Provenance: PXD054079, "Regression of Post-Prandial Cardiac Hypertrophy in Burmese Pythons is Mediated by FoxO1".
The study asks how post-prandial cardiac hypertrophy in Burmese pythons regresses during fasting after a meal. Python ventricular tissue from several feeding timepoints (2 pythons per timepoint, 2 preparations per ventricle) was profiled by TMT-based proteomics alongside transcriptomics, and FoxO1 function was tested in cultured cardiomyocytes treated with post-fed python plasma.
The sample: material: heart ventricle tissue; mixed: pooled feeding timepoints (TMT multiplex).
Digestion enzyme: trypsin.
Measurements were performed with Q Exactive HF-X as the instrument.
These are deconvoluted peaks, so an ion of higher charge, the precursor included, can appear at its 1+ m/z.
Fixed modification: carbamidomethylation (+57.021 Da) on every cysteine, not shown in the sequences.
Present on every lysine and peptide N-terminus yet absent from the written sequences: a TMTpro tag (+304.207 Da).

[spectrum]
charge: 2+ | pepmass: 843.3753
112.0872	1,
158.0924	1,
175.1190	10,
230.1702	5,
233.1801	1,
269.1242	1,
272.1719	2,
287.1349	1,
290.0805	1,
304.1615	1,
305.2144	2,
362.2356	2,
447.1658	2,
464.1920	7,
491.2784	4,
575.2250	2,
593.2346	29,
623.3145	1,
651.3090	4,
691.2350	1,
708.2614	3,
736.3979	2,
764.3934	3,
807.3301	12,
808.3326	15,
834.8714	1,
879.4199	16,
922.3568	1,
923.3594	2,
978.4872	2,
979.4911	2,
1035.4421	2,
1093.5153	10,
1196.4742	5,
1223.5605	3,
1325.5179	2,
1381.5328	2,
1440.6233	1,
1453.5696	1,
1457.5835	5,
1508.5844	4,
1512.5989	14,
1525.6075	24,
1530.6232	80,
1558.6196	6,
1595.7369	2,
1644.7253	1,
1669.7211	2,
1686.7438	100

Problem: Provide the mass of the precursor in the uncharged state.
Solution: 1684.736 Da; that is (m/z − 1.00728) times 2.

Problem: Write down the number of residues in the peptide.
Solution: It has 11 residues.

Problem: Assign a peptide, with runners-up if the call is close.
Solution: GECIDVDECER [0.99]

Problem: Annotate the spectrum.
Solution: 112.0872: Imm-R-NH3 | 158.0924: y1-NH3 | 175.1190: y1 | 287.1349: y2-NH3 | 304.1615: y2 | 305.2144: cleaved tag | 362.2356: b1 | 447.1658: y3-NH3 | 464.1920: y3 | 491.2784: b2 | 575.2250: y4-H2O | 593.2346: y4 | 623.3145: a3 | 651.3090: b3 | 691.2350: y5-NH3 | 708.2614: y5 | 736.3979: a4 | 764.3934: b4 | 807.3301: y6 | 879.4199: b5 | 922.3568: y7 | 978.4872: b6 | 1035.4421: y8 | 1093.5153: b7